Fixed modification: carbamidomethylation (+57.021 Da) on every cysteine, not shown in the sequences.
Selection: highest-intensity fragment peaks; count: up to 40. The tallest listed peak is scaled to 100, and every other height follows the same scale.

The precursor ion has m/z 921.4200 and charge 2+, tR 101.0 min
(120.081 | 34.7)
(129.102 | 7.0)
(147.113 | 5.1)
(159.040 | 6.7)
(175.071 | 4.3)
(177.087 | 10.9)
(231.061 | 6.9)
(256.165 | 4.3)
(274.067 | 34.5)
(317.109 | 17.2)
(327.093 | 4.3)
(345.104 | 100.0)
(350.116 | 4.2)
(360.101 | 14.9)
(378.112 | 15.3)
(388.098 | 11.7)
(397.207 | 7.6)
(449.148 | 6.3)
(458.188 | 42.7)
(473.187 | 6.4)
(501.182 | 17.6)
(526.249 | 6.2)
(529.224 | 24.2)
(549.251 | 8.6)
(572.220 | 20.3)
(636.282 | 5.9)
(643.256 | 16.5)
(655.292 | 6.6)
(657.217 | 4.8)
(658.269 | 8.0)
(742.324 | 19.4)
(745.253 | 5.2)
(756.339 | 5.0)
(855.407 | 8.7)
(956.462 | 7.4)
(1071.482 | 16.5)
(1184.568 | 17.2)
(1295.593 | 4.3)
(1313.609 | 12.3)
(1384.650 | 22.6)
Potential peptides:
  (+43.01)-DDAIAELDTLSEESYK | very high, 99%
PTMs: carbamylation on the N-terminus
Formula: C77H120N18O34
Explained intensity: 66%
Bonds covered: 14 of 15
From protein: 14-3-3 protein epsilon (YWHAE, P62258)
Neutral mass: 1840.825 Da
Interpreted peaks:
129.102,y1-H2O
147.113,y1
159.040,b1
256.165,int. AIA
274.067,b2
317.109,a3
327.093,b3-H2O
345.104,b3
397.207,y3
458.188,b4
526.249,y4
529.224,b5
655.292,y5
658.269,b6
742.324,y6
855.407,y7
956.462,y8
1071.482,y9
1184.568,y10
1295.593,y11-H2O
1313.609,y11
1384.650,y12

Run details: In terms of species, the sample is from Homo sapiens. Recorded for this sample: method: Q Exactive. Note that fragmentation was by HCD.